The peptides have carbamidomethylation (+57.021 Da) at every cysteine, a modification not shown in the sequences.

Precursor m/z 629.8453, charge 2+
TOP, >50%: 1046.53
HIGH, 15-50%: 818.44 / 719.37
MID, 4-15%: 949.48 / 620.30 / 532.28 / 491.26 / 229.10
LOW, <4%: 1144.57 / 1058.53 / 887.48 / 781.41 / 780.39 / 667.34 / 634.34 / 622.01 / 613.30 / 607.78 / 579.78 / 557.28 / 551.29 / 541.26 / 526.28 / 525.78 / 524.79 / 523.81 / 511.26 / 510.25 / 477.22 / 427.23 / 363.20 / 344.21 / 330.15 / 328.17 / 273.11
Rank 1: LVPMVVEQTSR
Conf.: 0.99
Monoisotopic mass: 1257.6751 Da; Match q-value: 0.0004; Protein's organism: Caulobacter vibrioides; Peptide ends: one end was not made by the enzyme; Stretches of unproven order: L1-V2, T9-R11
What each peak is: 363.20 = y3, 491.26 = y4, 620.30 = y5, 719.37 = y6, 818.44 = y7, 949.48 = y8, 1046.53 = y9, 229.10 = internal PM, 328.17 = internal VPM

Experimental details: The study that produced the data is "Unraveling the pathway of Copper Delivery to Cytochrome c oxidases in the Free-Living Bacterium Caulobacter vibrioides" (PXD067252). Sample: Caulobacter vibrioides NA1000. Sample details: strain: NA1000; material: whole cells. Protein digestion was performed with trypsin. Analysis was carried out on timsTOF Pro.